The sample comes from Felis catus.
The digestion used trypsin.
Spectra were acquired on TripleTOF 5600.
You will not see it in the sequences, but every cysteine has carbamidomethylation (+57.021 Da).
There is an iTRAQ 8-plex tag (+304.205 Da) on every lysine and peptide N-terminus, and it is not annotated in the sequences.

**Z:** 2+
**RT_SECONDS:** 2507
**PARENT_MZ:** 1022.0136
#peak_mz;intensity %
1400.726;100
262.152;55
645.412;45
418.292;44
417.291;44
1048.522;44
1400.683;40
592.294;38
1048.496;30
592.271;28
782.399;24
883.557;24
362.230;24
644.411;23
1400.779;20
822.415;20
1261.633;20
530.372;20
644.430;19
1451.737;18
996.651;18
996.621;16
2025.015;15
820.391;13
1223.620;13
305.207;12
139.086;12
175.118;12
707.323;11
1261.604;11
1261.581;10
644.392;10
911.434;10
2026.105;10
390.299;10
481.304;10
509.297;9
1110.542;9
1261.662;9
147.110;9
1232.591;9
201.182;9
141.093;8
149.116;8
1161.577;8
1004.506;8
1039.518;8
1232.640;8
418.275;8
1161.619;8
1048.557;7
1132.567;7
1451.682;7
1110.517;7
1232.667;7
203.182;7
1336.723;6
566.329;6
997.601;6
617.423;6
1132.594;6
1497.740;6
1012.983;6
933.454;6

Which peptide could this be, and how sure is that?
1. GFGTDEQAIIDCLGSR (high)

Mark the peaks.
175.118 y1 | 262.152 y2 | 362.230 b1 | 481.304 a2 | 509.297 b2 | 566.329 b3 | 592.294 y5 | 707.323 y6 | 782.399 b5 | 820.391 y7 | 911.434 b6 | 1004.506 y9 | 1039.518 b7 | 1110.542 b8 | 1132.567 y10 | 1223.620 b9 | 1261.633 y11 | 1336.723 b10 | 1451.737 b11

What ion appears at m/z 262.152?
m/z 262.152 is due to y2, that is, the last 2 residues (SR), charge 1+.